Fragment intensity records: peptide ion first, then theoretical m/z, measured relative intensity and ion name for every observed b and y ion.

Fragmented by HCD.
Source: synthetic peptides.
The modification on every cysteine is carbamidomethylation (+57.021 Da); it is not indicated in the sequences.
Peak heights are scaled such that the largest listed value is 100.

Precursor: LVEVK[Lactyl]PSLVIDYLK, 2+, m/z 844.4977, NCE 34
147.1128 = 10 (y1)
213.1598 = 40 (b2)
260.1969 = 4 (y2)
342.2024 = 37 (b3)
423.2602 = 7 (y3)
441.2708 = 8 (b4)
524.3079 = 3 (y9²⁺)
538.2871 = 11 (y4)
624.3659 = 5 (y10²⁺)
641.3868 = 2 (b5)
651.3712 = 12 (y5)
750.4396 = 5 (y6)
825.4716 = 4 (b7)
863.5237 = 4 (y7)
950.5557 = 7 (y8)
1047.6085 = 100 (y9)
1247.7246 = 18 (y10)
1346.7930 = 6 (y11)
1475.8356 = 5 (y12)

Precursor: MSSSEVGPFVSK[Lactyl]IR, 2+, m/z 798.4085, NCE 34
175.1190 = 12 (y1)
219.0798 = 6 (b2)
288.2030 = 3 (y2)
306.1118 = 1 (b3)
393.1439 = 2 (b4)
459.7740 = 2 (y7²⁺)
488.3191 = 2 (y3)
522.1865 = 4 (b5)
575.3511 = 15 (y4)
674.4196 = 7 (y5)
821.4880 = 3 (y6)
918.5407 = 39 (y7)
975.5622 = 100 (y8)
1074.6306 = 35 (y9)
1203.6732 = 8 (y10)
1290.7052 = 7 (y11)
1377.7373 = 7 (y12)
1464.7693 = 3 (y13)

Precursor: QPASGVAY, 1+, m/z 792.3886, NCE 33
182.0812 = 29 (y1)
226.1186 = 50 (b2)
253.1183 = 71 (y2)
297.1557 = 100 (b3)
441.2092 = 29 (b5)
496.2402 = 7 (y5)
540.2776 = 64 (b6)
567.2773 = 7 (y6)
611.3148 = 79 (b7)
664.3301 = 36 (y7)

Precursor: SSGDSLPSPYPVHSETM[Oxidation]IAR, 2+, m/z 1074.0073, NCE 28
175.1190 = 3 (y1)
347.1198 = 3 (b4)
434.1518 = 2 (b5)
547.2358 = 16 (b6)
578.7926 = 2 (y10²⁺)
607.3232 = 2 (y5)
708.8506 = 15 (y12²⁺)
731.3206 = 7 (b8)
800.8931 = 100 (y14²⁺)
823.3978 = 10 (y7)
857.4351 = 13 (y15²⁺)
900.9511 = 26 (y16²⁺)
958.4645 = 2 (y17²⁺)
960.4567 = 7 (y8)
986.9753 = 8 (y18²⁺)
991.4367 = 9 (b10)
1059.5251 = 2 (y9)
1156.5779 = 32 (y10)
1324.6168 = 3 (b13)
1416.6940 = 16 (y12)
1503.7261 = 2 (y13)
1600.7788 = 22 (y14)

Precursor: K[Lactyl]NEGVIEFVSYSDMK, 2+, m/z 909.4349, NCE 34
147.1128 = 17 (y1)
278.1533 = 47 (y2)
315.1663 = 100 (b2)
393.1802 = 19 (y3)
415.1917 = 1 (y7²⁺)
444.2089 = 46 (b3)
480.2122 = 49 (y4)
501.2303 = 29 (b4)
600.2988 = 15 (b5)
643.2756 = 34 (y5)
713.3828 = 3 (b6)
730.3076 = 99 (y6)
829.3760 = 34 (y7)
842.4254 = 2 (b7)
976.4445 = 49 (y8)
989.4938 = 8 (b8)
1088.5623 = 5 (b9)
1105.4871 = 55 (y9)
1218.5710 = 76 (y10)
1317.6395 = 12 (y11)
1374.6610 = 32 (y12)
1503.7036 = 19 (y13)
1617.7465 = 8 (y14)

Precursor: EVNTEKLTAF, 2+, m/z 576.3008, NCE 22
166.0863 = 100 (y1)
229.1183 = 34 (b2)
237.1234 = 56 (y2)
338.1711 = 11 (y3)
343.1612 = 8 (b3)
444.2089 = 5 (b4)
451.2551 = 3 (y4)
458.2427 = 4 (b8²⁺)
462.2453 = 18 (y8²⁺)
493.7613 = 10 (b9²⁺)
511.7795 = 3 (y9²⁺)
573.2515 = 6 (b5)
579.3501 = 25 (y5)
701.3464 = 2 (b6)
708.3926 = 28 (y6)
809.4404 = 26 (y7)
814.4305 = 10 (b7)
915.4782 = 25 (b8)
923.4833 = 69 (y8)
986.5153 = 27 (b9)